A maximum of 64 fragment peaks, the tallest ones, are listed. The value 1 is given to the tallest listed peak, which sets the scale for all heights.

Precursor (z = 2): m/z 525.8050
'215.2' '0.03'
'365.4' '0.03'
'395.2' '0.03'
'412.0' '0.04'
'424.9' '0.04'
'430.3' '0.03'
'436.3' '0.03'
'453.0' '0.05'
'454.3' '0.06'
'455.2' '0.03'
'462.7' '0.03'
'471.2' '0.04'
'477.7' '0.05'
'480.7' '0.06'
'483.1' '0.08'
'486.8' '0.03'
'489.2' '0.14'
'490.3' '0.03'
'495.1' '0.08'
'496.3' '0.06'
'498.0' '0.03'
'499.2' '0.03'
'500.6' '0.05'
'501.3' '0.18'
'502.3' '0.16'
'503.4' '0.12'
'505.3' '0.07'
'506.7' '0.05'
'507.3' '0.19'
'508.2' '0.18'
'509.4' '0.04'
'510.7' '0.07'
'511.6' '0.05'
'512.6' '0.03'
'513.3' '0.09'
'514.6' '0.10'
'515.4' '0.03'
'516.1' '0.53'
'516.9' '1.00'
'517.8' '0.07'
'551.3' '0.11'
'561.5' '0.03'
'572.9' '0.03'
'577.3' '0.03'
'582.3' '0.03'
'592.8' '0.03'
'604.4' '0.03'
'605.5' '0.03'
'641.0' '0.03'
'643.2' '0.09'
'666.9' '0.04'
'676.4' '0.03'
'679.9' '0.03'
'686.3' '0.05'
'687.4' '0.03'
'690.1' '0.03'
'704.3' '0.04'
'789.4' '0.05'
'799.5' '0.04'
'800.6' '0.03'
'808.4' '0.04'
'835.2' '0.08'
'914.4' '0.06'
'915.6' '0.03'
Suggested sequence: unidentified

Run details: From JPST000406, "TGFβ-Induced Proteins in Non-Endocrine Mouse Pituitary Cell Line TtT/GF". The sample material stems from Mus musculus. Sample conditions: strain: TtT/GF; material: cultured cells; silac mix: vehicle (light) and TGFβ (heavy); fraction: fraction 19. The digest was prepared with trypsin. MS used: LTQ Orbitrap. Expect fragment mass errors of up to 0.5 m/z.